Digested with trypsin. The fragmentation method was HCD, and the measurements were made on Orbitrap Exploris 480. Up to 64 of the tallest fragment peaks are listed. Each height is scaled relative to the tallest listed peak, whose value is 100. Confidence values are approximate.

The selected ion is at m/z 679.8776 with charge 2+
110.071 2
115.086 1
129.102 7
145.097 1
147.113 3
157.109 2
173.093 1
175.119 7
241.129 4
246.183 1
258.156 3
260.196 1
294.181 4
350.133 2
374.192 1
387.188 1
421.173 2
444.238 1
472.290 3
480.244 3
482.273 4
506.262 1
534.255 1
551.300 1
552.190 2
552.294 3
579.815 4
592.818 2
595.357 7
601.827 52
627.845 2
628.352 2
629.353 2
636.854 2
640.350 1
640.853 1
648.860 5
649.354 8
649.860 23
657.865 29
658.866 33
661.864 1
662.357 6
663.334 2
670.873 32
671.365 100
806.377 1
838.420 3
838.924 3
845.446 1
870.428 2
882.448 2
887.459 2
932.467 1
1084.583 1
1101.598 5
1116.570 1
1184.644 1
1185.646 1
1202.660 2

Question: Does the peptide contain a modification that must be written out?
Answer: None.

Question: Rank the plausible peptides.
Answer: TRWMGVRPTVR
Assignment confidence: confident

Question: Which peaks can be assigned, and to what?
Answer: y1 +R 175.119, y4 +PTV 472.290, y9 1101.598, y9^2 551.300, y10^2 +R 629.353, b2 +TR 258.156, b3 +W 444.238, b7 887.459, b10 +PTV 1184.644, b10^2 592.818, y1-18 157.109, y9-17 1084.583, b2-17 241.129, b7-17 870.428, parent-18^2 670.873, parent-17^2 671.365, b10 M+1 1185.646

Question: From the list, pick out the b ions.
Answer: b2, b3, b7 and b10.

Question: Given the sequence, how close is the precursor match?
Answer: Error +0.4 ppm vs. calculated m/z 679.8773.

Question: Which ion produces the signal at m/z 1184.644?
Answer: mz=1184.644; ion=b10; description=the first 10 residues (TRWMGVRPTV), charge 1+